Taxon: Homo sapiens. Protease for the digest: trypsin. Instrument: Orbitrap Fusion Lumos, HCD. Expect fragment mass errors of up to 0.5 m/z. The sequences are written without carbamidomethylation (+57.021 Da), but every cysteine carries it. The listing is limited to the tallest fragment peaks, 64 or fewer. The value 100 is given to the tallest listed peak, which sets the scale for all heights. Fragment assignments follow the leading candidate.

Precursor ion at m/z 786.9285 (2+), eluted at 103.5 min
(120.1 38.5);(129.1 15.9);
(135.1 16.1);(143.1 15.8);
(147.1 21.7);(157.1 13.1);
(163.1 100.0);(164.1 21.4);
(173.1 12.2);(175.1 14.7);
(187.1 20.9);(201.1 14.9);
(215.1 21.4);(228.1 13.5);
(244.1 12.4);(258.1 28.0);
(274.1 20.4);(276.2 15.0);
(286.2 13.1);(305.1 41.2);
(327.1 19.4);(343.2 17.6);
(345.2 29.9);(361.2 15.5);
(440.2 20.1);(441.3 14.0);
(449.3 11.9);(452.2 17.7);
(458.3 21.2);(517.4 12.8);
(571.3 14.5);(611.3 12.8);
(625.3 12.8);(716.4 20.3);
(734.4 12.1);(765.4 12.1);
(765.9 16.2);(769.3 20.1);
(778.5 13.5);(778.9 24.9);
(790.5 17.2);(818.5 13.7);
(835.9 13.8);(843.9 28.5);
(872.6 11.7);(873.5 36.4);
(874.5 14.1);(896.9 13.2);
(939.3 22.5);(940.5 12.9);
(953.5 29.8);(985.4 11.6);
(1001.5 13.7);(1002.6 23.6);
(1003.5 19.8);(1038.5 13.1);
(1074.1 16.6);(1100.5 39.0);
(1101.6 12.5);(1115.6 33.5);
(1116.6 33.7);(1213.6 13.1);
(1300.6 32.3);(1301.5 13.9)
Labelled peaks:
* 147.1 = y1
* 276.2 = y2
* 517.4 = y4
* 873.5 = y7
* 1002.6 = y8
* 1115.6 = y9
* 143.1 = b1
* 258.1 = b2
* 345.2 = b3
* 458.3 = b4
* 571.3 = b5
* 129.1 = y1-H2O
* 327.1 = b3-H2O
* 440.2 = b4-H2O
* 1038.5 = b9-H2O
* 874.5 = y7 13C
Match: (+43.01)-VDSLLENLEKIEK (40%)
Neutral mass: 1571.842 Da